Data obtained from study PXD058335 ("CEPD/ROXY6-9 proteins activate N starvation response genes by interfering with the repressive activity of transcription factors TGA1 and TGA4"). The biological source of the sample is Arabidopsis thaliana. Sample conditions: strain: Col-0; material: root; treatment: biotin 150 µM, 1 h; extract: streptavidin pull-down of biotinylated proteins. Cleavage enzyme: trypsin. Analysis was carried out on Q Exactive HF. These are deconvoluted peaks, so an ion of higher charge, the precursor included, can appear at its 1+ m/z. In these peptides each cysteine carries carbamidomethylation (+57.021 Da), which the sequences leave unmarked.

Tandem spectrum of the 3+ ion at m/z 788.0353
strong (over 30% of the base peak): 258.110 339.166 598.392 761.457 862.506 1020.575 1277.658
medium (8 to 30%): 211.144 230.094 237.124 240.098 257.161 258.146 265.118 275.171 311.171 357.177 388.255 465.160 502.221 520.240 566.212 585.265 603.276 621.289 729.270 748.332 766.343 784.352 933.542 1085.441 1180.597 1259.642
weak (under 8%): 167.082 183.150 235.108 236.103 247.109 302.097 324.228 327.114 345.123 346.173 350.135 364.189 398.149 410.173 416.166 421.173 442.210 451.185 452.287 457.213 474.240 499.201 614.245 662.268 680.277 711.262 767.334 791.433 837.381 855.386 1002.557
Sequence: EQVYTYADDPCSATYPLIQK
Confidence: 99%
Runners-up: -
Mods: only the fixed ones
Molecular formula: C105H156N24O36S
Matched intensity: 83%
Observed mass: 2361.084 Da
Fragment ions: {"275.171": "y2", "388.255": "y3", "598.392": "y5", "761.457": "y6", "862.506": "y7", "933.542": "y8", "1020.575": "y9", "1180.597": "y10", "1277.658": "y11", "258.110": "b2", "357.177": "b3", "520.240": "b4", "621.289": "b5", "784.352": "b6", "855.386": "b7", "1085.441": "b9", "257.161": "y2-H2O", "258.146": "y2-NH3", "1002.557": "y9-H2O", "1259.642": "y11-H2O", "240.098": "b2-H2O", "339.166": "b3-H2O", "603.276": "b5-H2O", "766.343": "b6-H2O", "837.381": "b7-H2O", "183.150": "int(PL-CO)", "211.144": "int(PL)", "235.108": "int(YA)", "237.124": "int(YT-CO)", "247.109": "int(YT-H2O)", "265.118": "int(YT)", "302.097": "int(ADD)", "324.228": "int(PLI)", "327.114": "int(PCS-H2O)", "345.123": "int(PCS)", "350.135": "int(YAD)", "364.189": "int(VYT)", "451.185": "int(TYAD)", "452.287": "int(PLIQ)", "465.160": "int(YADD)"}